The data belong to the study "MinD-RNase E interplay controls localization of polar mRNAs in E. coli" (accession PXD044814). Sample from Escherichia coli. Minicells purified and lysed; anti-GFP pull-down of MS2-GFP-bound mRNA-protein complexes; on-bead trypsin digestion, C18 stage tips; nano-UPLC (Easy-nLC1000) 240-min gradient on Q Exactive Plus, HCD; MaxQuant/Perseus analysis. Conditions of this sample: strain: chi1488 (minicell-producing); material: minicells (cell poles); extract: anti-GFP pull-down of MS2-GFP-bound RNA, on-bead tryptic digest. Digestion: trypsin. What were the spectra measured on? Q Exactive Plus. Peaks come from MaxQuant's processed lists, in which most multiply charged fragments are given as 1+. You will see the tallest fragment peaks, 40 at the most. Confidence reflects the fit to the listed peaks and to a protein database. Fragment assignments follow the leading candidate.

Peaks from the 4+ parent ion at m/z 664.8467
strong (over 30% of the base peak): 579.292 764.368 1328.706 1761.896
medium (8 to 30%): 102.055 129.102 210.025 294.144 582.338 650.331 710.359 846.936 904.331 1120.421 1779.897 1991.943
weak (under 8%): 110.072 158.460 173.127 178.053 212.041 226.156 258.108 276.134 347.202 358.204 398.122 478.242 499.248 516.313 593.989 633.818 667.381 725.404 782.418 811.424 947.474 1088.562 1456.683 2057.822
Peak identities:
y3+ +TAR 347.202
y4+ +M 478.242
y5+ +T 579.292
y6+ +A 650.331
y7+ +N 764.368
b4+ 358.204
b12++ 582.338
b14++ +LG 667.381
b16++ +DD 782.418
b17++ +E 846.936
b18+ +S 1779.897
b18-H2O+ 1761.896
int. GAE 258.108
imm(E) 102.055
Sequences that fit:
* ASKAPKPGAELLLGDDESINATMTAR, probability 0.90
PTMs: none; Formula: C112H190N32O40S; Mass error: +1.5 ppm; Organism: Escherichia coli; Neutral mass: 2655.358 Da; Order taken from the database: A1-A4, P5-L12, L13-G14, T24-R26